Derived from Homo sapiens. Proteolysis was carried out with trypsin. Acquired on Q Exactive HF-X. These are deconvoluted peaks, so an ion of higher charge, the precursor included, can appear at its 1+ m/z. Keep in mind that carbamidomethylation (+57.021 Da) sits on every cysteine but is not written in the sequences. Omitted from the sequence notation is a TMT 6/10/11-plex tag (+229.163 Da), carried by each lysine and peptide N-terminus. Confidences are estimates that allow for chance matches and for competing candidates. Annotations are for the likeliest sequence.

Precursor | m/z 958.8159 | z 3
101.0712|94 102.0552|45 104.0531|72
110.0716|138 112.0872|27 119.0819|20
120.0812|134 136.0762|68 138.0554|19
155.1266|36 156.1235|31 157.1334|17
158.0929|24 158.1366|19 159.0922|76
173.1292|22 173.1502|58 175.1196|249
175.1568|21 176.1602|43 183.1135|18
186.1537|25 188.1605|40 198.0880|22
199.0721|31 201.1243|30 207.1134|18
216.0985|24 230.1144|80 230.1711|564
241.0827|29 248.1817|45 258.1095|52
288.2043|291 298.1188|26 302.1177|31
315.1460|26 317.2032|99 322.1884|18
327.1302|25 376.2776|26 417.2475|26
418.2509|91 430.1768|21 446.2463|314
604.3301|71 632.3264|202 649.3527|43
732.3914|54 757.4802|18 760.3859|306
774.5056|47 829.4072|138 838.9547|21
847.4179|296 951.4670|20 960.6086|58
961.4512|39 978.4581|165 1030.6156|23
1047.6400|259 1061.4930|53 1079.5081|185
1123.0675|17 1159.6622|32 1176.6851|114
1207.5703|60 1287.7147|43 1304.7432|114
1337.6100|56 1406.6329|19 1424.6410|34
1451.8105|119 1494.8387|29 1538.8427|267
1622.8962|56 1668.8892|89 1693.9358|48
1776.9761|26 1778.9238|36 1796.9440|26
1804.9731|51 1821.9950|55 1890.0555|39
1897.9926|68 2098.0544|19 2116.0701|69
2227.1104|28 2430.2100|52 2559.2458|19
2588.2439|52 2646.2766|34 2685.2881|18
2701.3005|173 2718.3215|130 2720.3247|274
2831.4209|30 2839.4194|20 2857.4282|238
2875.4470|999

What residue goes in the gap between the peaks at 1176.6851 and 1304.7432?
The two peaks differ by 128.0581; this matches glutamine (Q), residue mass 128.0586.

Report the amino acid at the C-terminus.
R (arginine).

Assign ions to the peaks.
175.1196 -> y1; 288.2043 -> y2; 417.2475 -> y3; 774.5056 -> y4; 960.6086 -> y6; 1047.6400 -> y7; 1176.6851 -> y8; 1304.7432 -> y9; 1451.8105 -> y10; 1538.8427 -> y11; 317.2032 -> b1; 446.2463 -> b2; 632.3264 -> b3; 760.3859 -> b4; 847.4179 -> b5; 978.4581 -> b6; 1079.5081 -> b7; 1207.5703 -> b8; 158.0929 -> y1-NH3; 757.4802 -> y4-NH3; 1030.6156 -> y7-NH3; 1159.6622 -> y8-NH3; 1287.7147 -> y9-NH3; 1778.9238 -> y13-NH3; 2098.0544 -> y16-NH3; 829.4072 -> b5-H2O; 1061.4930 -> b7-H2O; 418.2509 -> a2; 604.3301 -> a3; 732.3914 -> a4; 198.0880 -> internal QS-H2O; 216.0985 -> internal QS; 230.1144 -> internal TQ; 258.1095 -> internal QE; 315.1460 -> internal WQ; 101.0712 -> imm Q; 102.0552 -> imm E; 104.0531 -> imm M; 112.0872 -> imm R-NH3; 120.0812 -> imm F; 159.0922 -> imm W; 230.1711 -> whole tag

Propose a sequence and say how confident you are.
SEWQSMTQESFQESSVKELR - firm

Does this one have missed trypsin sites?
Yes, 1: after K17.

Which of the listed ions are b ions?
b1, b2, b3, b4, b5, b6, b7 and b8.

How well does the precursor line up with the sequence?
Against the calculated m/z of 958.8163, the error is -0.4 ppm.

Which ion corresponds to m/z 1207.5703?
m/z 1207.5703 corresponds to b8, i.e. the first 8 residues (SEWQSMTQ), charge 1+.